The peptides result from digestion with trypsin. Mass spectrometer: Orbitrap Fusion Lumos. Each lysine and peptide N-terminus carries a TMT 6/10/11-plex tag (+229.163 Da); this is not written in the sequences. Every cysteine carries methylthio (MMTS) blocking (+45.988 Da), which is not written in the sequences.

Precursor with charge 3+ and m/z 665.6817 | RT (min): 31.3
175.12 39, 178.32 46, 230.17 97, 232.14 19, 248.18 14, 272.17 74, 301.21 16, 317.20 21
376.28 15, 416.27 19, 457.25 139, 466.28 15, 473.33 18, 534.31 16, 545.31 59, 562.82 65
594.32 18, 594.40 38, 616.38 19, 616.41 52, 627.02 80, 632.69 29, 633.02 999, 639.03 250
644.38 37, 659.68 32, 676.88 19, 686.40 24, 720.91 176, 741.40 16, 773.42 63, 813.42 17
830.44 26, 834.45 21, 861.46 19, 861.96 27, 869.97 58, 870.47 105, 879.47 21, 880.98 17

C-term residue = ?
It is arginine (R).

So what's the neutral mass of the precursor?
From (m/z − 1.00728) × 3 we get 1994.023 Da.

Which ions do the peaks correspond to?
175.12 -> y1 | 230.17 -> whole tag | 232.14 -> y2 | 317.20 -> b1 | 416.27 -> b2 | 457.25 -> y4 | 534.31 -> y8-H3PO4++ | 545.31 -> b3 | 562.82 -> y9-H3PO4++ | 616.38 -> a4 | 633.02 -> p-H3PO4+++ | 644.38 -> b4 | 659.68 -> p-H2O+++ | 676.88 -> y11-H3PO4++ | 686.40 -> b9++ | 720.91 -> b10-H3PO4++ | 741.40 -> y12-H3PO4++ | 773.42 -> b5 | 830.44 -> b6

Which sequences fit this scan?
SVEVEGPSKS[+79.9663]PQGR [98%]